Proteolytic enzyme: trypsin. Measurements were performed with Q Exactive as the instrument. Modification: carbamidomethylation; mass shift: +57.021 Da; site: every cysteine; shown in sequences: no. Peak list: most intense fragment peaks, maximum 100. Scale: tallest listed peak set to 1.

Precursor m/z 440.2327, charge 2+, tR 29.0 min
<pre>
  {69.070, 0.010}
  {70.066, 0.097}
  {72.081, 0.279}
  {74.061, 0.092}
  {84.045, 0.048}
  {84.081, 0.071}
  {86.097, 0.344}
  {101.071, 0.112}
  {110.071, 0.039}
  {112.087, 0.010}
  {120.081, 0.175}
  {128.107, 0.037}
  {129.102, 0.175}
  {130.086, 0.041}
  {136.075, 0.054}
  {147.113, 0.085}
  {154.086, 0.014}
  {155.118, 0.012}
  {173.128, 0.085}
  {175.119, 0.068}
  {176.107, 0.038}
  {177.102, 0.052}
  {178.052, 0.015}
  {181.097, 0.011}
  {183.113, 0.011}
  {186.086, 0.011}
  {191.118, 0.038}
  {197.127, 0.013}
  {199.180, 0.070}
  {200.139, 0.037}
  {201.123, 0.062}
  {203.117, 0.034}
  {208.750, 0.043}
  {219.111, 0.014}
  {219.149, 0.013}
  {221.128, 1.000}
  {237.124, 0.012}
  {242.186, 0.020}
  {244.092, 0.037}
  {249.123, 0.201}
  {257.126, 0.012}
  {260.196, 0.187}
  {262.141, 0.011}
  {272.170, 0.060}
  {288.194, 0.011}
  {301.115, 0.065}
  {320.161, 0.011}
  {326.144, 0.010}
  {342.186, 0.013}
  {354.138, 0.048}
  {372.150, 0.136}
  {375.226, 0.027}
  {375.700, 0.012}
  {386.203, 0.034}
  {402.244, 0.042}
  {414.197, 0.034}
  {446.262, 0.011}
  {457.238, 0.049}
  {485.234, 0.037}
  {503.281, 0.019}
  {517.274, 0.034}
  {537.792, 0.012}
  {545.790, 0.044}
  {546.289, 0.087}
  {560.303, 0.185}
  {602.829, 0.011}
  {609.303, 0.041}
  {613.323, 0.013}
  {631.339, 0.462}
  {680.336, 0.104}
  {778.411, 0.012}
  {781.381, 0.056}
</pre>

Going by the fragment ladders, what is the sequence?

A precursor at m/z 440.2327 with charge 2+ means a neutral mass of 878.451 Da.

Stepping through the y ions from the C-terminus, beginning from water plus a proton (19.018):
y1 147.113: +128.095 = K
y2 260.196: +113.083 = L/I
y3 375.226: +115.030 = D
y4 446.262: +71.036 = A
y5 503.281: +57.019 = G
y6 560.303: +57.022 = G
y7 631.339: +71.036 = A
y8 778.411: +147.072 = F
Final y -> MH+: 101.05 = T

From the N-terminus, the b series, with one proton (1.007) as its origin:
b2 249.123: +248.116 = possibly F + T (order not shown)
b3 320.161: +71.038 = A

Record: peptide TFAGGADIK, matched; mass 878.450 Da, calculated. The ladders do not distinguish L from I.

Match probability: 99%
Fragment matches: a1 (74.061); immonium K-NH3 (84.081); immonium L/I (86.097); immonium F (120.081); y1-H2O (129.102); y1-NH3 (130.086); y1 (147.113); int AGG (186.086); int FA-CO (191.118); int FA (219.111); a2 (221.128); y2-H2O (242.186); int GAD (244.092); b2 (249.123); int AGGA (257.126); y2 (260.196); int GGAD (301.115); b3 (320.161); y3 (375.226); y4 (446.262); y5 (503.281); y6 (560.303); y7-H2O (613.323); y7 (631.339); y8 (778.411)